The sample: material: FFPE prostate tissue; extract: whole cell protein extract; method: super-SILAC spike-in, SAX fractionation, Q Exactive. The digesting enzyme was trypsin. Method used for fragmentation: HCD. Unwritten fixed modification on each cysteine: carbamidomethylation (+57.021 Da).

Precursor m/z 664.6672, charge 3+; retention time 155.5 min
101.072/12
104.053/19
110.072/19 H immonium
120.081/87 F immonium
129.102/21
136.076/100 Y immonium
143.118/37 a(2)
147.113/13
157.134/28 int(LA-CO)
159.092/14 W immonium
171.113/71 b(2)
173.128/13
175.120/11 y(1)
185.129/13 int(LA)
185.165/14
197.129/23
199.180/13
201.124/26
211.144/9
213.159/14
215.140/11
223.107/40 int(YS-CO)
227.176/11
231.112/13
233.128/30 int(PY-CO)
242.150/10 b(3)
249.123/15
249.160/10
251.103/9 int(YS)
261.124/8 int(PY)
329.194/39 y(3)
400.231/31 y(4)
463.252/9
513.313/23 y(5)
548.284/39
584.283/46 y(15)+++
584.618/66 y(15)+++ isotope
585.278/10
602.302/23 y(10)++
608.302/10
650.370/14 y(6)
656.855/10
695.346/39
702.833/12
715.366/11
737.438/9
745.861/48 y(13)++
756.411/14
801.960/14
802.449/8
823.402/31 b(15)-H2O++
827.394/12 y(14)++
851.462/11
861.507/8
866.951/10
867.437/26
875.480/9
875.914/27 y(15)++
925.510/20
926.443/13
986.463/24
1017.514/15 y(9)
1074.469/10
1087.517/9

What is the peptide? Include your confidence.
LGAPYSEAWGYFHLAPGR, very high